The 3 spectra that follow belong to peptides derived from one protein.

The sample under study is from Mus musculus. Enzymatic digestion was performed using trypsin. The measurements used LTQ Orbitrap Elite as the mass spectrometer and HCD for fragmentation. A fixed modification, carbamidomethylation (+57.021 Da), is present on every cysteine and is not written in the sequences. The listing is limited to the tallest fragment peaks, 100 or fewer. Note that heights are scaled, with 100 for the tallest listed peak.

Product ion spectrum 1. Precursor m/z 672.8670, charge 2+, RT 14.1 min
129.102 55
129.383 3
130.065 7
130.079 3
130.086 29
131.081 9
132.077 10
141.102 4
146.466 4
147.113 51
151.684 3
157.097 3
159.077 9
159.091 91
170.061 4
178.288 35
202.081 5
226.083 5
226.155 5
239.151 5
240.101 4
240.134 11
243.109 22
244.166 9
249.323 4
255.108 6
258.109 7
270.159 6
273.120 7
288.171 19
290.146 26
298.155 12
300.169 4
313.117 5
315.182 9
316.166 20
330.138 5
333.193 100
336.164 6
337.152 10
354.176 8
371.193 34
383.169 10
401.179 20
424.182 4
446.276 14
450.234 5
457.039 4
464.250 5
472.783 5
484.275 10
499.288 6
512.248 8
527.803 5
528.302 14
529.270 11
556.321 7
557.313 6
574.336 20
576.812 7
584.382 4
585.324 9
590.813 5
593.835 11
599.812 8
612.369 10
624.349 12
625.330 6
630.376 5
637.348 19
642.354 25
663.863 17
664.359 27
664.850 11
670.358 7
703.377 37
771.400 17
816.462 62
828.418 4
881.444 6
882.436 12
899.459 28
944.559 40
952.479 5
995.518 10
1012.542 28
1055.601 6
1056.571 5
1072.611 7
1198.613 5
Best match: ASNQKIEQIWK (confidence 99%)
Ions assigned:
129.102: y1-H2O
130.086: y1-NH3
131.081: a2
147.113: y1
159.077: b2
159.091: immonium W
202.081: internal-SN
243.109: internal-NQ
255.108: b3-H2O
258.109: internal-EQ
273.120: b3
300.169: internal-IW
315.182: y2-H2O
316.166: y2-NH3
330.138: internal-SNQ
333.193: y2
371.193: internal-IEQ
383.169: b4-H2O
401.179: b4
446.276: y3
450.234: b8 2+
472.783: y7 2+
484.275: internal-IEQI
499.288: internal-QKIE
512.248: b5-NH3
527.803: y8-H2O 2+
528.302: y8-NH3 2+
529.270: b5
556.321: y4-H2O
557.313: y4-NH3
574.336: y4
585.324: y9-NH3 2+
590.813: b10-H2O 2+
593.835: y9 2+
599.812: b10 2+
624.349: b6-H2O
625.330: b6-NH3
637.348: y10 2+
642.354: b6
663.863: p-H2O 2+
664.359: p-NH3 2+
703.377: y5
771.400: b7
816.462: y6
881.444: b8-H2O
882.436: b8-NH3
899.459: b8
944.559: y7
995.518: b9-NH3
1012.542: b9
1055.601: y8-NH3
1072.611: y8
1198.613: b10

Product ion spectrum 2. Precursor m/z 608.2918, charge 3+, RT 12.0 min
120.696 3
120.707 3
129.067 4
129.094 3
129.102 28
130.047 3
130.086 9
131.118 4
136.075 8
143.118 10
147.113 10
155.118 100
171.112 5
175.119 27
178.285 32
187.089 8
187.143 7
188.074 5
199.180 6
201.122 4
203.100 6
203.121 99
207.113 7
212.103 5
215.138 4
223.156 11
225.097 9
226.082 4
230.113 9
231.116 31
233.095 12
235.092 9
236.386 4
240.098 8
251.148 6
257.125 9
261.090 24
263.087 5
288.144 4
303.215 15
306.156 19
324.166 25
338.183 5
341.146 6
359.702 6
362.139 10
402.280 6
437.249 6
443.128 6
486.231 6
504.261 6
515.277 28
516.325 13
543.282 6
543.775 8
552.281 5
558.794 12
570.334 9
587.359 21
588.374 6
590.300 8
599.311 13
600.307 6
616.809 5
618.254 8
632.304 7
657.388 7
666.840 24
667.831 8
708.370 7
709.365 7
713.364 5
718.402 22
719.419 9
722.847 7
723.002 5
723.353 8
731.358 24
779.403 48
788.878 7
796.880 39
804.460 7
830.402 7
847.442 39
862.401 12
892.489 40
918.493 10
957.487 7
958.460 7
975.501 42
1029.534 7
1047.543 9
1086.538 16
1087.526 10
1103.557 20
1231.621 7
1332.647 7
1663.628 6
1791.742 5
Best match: VMMETQQQEMANVRK (confidence 99%)
Ions assigned:
129.102: y1-H2O
130.086: y1-NH3
147.113: y1
203.121: a2
231.116: b2
303.215: y2
359.702: y6 2+
362.139: internal-MET
402.280: y3
486.231: internal-TQQQ
516.325: y4
543.282: y9-H2O 2+
543.775: y9-NH3 2+
552.281: y9 2+
570.334: y5-NH3
587.359: y5
666.840: y11 2+
718.402: y6
722.847: y12-NH3 2+
723.353: y12-NH3 2+ M+1
731.358: y12 2+
796.880: y13 2+
847.442: y7
862.401: y14 2+
957.487: y8-H2O
958.460: y8-NH3
975.501: y8
1086.538: y9-NH3
1103.557: y9
1231.621: y10
1332.647: y11

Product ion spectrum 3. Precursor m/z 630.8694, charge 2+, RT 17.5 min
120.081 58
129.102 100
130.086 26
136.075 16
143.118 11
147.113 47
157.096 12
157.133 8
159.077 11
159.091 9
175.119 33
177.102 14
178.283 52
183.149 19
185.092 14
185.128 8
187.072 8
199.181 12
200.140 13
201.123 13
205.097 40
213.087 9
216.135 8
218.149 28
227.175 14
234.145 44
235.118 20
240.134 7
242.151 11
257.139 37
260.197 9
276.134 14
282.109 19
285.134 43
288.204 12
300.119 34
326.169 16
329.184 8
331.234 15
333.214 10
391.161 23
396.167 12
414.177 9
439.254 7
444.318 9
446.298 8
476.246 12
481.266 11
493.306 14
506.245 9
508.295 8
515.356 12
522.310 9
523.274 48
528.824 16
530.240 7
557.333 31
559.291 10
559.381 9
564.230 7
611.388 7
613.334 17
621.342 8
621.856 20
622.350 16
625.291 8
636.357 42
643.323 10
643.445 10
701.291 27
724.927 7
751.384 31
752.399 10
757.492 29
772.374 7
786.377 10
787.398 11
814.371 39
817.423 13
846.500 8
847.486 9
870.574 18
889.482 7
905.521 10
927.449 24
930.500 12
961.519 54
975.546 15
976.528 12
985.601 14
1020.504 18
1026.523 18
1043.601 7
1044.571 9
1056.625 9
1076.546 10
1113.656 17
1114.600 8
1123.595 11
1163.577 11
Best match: FGADINKALLAK (confidence 99%)
Ions assigned:
120.081: immonium F
129.102: y1-H2O
130.086: y1-NH3
147.113: y1
177.102: a2
200.140: y2-H2O
201.123: y2-NH3
205.097: b2
218.149: y2
276.134: b3
331.234: y3
391.161: b4
444.318: y4
493.306: y9 2+
515.356: y5
528.824: y10 2+
557.333: y11 2+
621.856: p-H2O 2+
622.350: p-NH3 2+
643.445: y6
757.492: y7
817.423: b8
870.574: y8
930.500: b9
985.601: y9
1043.601: b10
1056.625: y10
1113.656: y11

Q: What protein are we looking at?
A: Synaptonemal complex protein 3 (Sycp3, P70281).

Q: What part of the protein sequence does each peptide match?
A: FGADINKALLAK (95-106), ASNQKIEQIWK (120-130), VMMETQQQEMANVRK (233-247).

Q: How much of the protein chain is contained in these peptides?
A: They account for 38 of the protein's 254 residues (15%).